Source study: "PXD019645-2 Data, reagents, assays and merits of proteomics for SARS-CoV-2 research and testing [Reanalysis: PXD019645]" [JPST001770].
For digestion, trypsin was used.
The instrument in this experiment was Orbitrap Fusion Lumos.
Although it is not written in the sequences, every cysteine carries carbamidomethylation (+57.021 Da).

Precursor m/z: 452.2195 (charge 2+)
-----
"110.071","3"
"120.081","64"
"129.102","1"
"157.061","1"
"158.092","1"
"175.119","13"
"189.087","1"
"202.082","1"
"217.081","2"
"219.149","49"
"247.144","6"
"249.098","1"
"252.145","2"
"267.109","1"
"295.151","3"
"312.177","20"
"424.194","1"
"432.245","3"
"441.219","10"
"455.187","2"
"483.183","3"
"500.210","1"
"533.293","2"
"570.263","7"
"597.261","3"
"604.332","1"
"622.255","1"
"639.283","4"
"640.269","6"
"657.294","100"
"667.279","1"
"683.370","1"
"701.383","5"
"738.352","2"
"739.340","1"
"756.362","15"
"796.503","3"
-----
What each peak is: {"110.071": "imm H", "120.081": "imm F", "158.092": "y1-17", "175.119": "y1", "189.087": "internal SE-28", "217.081": "internal SE", "219.149": "a2", "247.144": "b2", "249.098": "internal EH-18", "267.109": "internal EH", "295.151": "y2-17", "312.177": "y2", "424.194": "y3-17", "441.219": "y3", "483.183": "internal SEEH", "570.263": "y4", "639.283": "y5-18", "640.269": "y5-17", "657.294": "y5", "738.352": "y6-18", "739.340": "y6-17", "756.362": "y6"}
Best candidate: FVSEEHR
Posterior probability: 0.99
Precursor mass error: -0.2 ppm; Bonds covered: 6 of 6; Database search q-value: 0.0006; Order not shown by the fragments: none